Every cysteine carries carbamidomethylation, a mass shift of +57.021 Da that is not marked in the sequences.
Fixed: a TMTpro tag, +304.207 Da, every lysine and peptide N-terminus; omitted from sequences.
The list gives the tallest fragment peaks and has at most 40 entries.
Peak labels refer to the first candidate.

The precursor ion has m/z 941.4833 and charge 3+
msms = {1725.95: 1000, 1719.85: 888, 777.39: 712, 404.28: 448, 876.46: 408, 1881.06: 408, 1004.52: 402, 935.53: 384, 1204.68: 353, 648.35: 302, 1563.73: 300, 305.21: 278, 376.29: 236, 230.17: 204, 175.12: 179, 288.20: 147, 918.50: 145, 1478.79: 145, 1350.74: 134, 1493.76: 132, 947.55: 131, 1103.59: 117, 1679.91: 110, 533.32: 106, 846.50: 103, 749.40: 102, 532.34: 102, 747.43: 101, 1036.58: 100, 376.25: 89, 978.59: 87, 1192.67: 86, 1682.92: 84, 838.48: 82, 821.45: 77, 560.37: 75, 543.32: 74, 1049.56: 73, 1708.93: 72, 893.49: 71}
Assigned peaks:
175.12	y(1) +R
288.20	y(2) +I
978.59	y(5) +KEE
1204.68	y(7) +PE
1493.76	y(9) +CE
1719.85	y(11) +PE
404.28	b(1) +V
533.32	b(2) +E
648.35	b(3) +D
777.39	b(4) +E
876.46	b(5) +V
1004.52	b(6) +Q
1103.59	b(7) +V
376.29	a(1)
749.40	a(4)
305.21	cleaved tag
First choice: VEDEVQVPECEPEKEEIR [confident]
Molecular formula: C108[13C]14H198N26[15N]4O43S; Calculated monoisotopic mass: 2821.4301 Da; Precursor error: -0.7 ppm; Bond coverage: 12 of 17; Observed mass: 2821.428 Da
Apparently also in the isolation window: VQGTGVTPPPTPLGTR, 2+, precursor 941.54. Ions: b(2) 532.34, y(5) 543.32, b(5) 747.43, y(8) 838.48, b(6) 846.50, y(9) 935.53, b(7) 947.55, y(10) 1036.58, y(12) 1192.67, y(14) 1350.74, y(15) 1478.79

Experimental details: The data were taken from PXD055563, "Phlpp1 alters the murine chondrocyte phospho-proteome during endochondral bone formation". Source species: Mus musculus. Sample details: material: chondrocytes; extract: total protein (unenriched); fraction: 05. The proteins underwent trypsin digestion. Spectra from Orbitrap Fusion Lumos.